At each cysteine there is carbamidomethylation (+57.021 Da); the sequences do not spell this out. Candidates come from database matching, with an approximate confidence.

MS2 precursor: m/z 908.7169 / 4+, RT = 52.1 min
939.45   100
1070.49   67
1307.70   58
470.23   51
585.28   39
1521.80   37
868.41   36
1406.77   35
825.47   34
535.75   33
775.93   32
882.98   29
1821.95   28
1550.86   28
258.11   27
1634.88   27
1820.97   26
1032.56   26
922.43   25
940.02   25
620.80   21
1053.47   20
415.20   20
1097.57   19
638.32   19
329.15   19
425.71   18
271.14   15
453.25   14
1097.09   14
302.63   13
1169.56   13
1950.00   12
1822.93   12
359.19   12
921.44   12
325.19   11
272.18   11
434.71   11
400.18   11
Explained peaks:
y3: 359.19
y13: 1550.86
y13++: 775.93
y14++: 825.47
y15++: 882.98
y17++: 1032.56
y18++: 1097.09
b3: 325.19
b4: 453.25
b6: 638.32
b8: 868.41
b9: 939.45
b10: 1070.49
b11: 1169.56
b9-H2O: 921.44
b9-NH3: 922.43
b10-NH3: 1053.47
int. QE: 258.11
int. AAQ: 271.14
int. AQE: 329.15
int. AAQE: 400.18
int. WLD: 415.20
Peptide call: NPLQNATEAMVAAQEWLDVPLLIRPEEMIDPK (likely, 75%) or PNLQNATEAMVAAQEWLDVPLLIRPEEMIDPK (long shot, 15%)
Observed mass: 3630.838 Da

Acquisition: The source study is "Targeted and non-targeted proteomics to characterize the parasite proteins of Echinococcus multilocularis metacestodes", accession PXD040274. The material is from Echinococcus multilocularis. The study characterises the proteome of in vitro grown Echinococcus multilocularis metacestodes, comparing vesicle tissue, vesicle fluid and conditioned culture medium, plus vesicle fluid from infected mice, and uses targeted proteomics to follow uptake of HA-tagged antigen B subunits. Conditions of this sample: material: metacestode vesicle tissue; method: nanoLC C18, Q Exactive, data-dependent label-free. The protease here was trypsin. MS2 fragmentation method: HCD.